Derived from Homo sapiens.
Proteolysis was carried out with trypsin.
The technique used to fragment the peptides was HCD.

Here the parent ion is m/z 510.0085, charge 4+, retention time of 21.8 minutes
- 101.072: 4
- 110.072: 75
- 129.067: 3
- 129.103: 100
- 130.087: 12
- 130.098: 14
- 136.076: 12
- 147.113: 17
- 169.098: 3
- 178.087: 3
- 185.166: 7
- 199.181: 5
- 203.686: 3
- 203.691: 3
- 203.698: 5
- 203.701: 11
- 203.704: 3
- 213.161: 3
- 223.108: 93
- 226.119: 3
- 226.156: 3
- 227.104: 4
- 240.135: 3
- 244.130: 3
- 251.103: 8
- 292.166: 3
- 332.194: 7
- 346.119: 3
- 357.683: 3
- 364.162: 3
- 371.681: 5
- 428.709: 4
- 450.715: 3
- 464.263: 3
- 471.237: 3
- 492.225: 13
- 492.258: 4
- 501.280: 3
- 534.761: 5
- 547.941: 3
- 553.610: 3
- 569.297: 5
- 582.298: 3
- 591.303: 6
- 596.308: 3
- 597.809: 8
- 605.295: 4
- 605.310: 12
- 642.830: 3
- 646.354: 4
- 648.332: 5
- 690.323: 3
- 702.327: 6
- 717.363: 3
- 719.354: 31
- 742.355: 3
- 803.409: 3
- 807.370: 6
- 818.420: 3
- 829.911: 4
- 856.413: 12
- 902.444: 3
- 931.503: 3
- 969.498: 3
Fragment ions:
| m/z | ion |
|---|---|
| 147.113 | y1 |
| 332.194 | y3 |
| 492.225 | y4 |
| 605.310 | y5 |
| 719.354 | y6 |
| 856.413 | y7 |
| 428.709 | y7 2+ |
| 969.498 | y8 |
| 569.297 | y10 2+ |
| 597.809 | y11 2+ |
| 648.332 | y12 2+ |
| 829.911 | y15 2+ |
| 553.610 | y15 3+ |
| 596.308 | y16 3+ |
| 251.103 | b2 |
| 605.295 | b5 |
| 742.355 | b6 |
| 371.681 | b6 2+ |
| 450.715 | b8 2+ |
| 534.761 | b10 2+ |
| 591.303 | b11 2+ |
| 129.103 | y1-H2O |
| 130.087 | y1-NH3 |
| 702.327 | y6-NH3 |
| 582.298 | b11-H2O 2+ |
| 223.108 | a2 |
| 169.098 | int(PA) |
| 226.119 | int(GPA) |
| 226.156 | int(KP) |
| 227.104 | int(PE) |
| 292.166 | int(YK) |
| 346.119 | int(C[Carbamidomethyl]GQ) |
| 364.162 | int(PEH) |
| 492.258 | int(KPEH) |
| 101.072 | immonium Q |
| 110.072 | immonium H |
| 136.076 | immonium Y |
Peptide: SYKPEHTGPALHNLC[Carbamidomethyl]GQK (very high)
Modified residues: carbamidomethylation on C15 | Calculated mass: 2035.9898 Da | Error: +7.4 ppm | Share of listed intensity explained: 82% | From protein: Highly divergent homeobox (HDX, Q7Z353) | Protein positions: 230-247 | Taxon: Homo sapiens | Observed mass: 2036.005 Da | Residues the ladder does not order: S1-Y2, P4-E5, P9-A10, G16-Q17